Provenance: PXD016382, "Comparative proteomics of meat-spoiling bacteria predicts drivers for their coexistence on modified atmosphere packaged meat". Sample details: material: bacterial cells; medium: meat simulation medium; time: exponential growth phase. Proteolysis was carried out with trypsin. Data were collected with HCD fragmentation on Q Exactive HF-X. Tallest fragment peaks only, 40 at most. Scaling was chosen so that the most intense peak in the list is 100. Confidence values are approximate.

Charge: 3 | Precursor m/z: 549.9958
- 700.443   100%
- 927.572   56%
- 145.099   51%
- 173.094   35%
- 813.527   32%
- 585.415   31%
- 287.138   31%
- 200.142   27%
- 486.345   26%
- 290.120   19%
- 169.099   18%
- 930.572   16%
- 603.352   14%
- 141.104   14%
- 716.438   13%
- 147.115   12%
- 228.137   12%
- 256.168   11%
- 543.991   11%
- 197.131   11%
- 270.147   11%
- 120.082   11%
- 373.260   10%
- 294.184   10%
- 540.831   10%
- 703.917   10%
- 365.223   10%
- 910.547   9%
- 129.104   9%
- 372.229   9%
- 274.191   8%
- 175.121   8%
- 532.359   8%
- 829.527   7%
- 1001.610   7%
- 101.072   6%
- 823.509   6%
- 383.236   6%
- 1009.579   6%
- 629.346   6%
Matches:
1. QINDNPRPGLVALLK (possible, 60%)
Explained peaks: 147.115 y1; 543.991 parent-H2O(3+); 703.917 y13(2+); 129.104 y1-H2O; 532.359 y10(2+); 101.072 a1; 629.346 b12-H2O(2+)